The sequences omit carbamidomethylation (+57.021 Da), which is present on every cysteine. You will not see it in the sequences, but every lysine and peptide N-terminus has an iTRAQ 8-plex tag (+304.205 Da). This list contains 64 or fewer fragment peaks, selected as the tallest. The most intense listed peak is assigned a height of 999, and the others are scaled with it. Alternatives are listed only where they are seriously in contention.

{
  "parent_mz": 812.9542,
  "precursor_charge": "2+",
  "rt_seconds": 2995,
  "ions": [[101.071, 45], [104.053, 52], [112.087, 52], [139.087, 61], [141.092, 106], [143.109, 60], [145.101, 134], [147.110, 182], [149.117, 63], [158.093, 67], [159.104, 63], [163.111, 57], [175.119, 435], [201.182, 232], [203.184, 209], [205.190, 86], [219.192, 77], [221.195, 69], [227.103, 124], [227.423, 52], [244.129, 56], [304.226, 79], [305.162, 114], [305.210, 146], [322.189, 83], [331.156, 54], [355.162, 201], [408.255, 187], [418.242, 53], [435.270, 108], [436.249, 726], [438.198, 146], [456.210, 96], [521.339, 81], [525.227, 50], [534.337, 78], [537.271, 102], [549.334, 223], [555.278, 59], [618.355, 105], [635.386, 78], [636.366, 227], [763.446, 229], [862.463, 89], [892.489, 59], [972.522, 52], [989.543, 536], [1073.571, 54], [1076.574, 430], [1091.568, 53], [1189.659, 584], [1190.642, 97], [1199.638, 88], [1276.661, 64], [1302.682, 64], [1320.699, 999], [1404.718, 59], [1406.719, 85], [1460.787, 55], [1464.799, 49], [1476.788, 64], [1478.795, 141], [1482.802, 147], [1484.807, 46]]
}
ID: MLSPEQTVLFR (confidence 99%)
Molecular formula: C66[13C]7H121N18[15N]O20S; Calculated mass: 1623.8961 Da; Intensity explained: 59%; Order not shown by the fragments: none
Peak identities: b1 436.249 | y10 1189.659 | y8 989.543 | y1 175.119 | y9 1076.574 | y6 763.446 | b3 636.366 | b2 549.334 | internal PEQ 355.162 | a1 408.255 | cleaved tag 305.210 | internal PE 227.103 | y2-NH3 305.162 | y3 435.270 | b3-H2O 618.355 | b8 1190.642 | internal PEQT 456.210 | b5 862.463 | y2 322.189 | a2 521.339 | y4 534.337 | y5 635.386 | y1-NH3 158.093 | y7 892.489 | internal PEQTV 555.278 | b7-H2O 1073.571 | y3-NH3 418.242 | b7 1091.568 | immonium M 104.053 | immonium R-NH3 112.087 | b6-H2O 972.522 | immonium Q 101.071

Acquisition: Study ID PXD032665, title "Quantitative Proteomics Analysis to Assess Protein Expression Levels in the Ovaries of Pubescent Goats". Source species: Capra hircus. Experimental condition: strain: Anhui white goat; material: ovary; itraq mix: prepubertal and pubertal ovaries. Protein cleavage by trypsin. Analysis was carried out on Q Exactive HF.